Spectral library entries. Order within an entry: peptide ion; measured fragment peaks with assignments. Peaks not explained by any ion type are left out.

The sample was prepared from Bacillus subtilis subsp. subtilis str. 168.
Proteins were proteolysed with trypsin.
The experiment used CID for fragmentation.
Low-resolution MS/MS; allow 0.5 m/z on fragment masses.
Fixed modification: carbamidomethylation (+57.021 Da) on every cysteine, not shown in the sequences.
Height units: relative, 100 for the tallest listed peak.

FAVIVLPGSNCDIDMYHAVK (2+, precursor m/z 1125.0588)
(431.3, 6) [b4],
(530.3, 11) [b5],
(531.4, 4) [b5 M+1],
(643.5, 9) [b6],
(644.6, 4) [b6 M+1],
(748.5, 5) [y6],
(804.2, 21) [y14(2+)],
(860.8, 26) [y15(2+)],
(966.7, 6) [y17(2+)],
(976.7, 5) [y8],
(1251.7, 4) [y10],
(1365.8, 4) [y11],
(1452.8, 6) [y12],
(1589.8, 4) [y14-NH3],
(1606.8, 100) [y14],
(1607.9, 72) [y14 M+1],
(1719.9, 14) [y15],
(1720.9, 11) [y15 M+1]
Certainty: almost certain, 99%

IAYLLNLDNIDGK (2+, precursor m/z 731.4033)
(461.3, 41) [b4],
(546.3, 65) [y5],
(574.4, 43) [b5],
(639.4, 44) [y11(2+)],
(661.3, 88) [y6],
(774.5, 39) [y7],
(888.4, 100) [y8],
(1001.7, 96) [y9],
(1114.7, 31) [y10]
Certainty: almost certain, 99%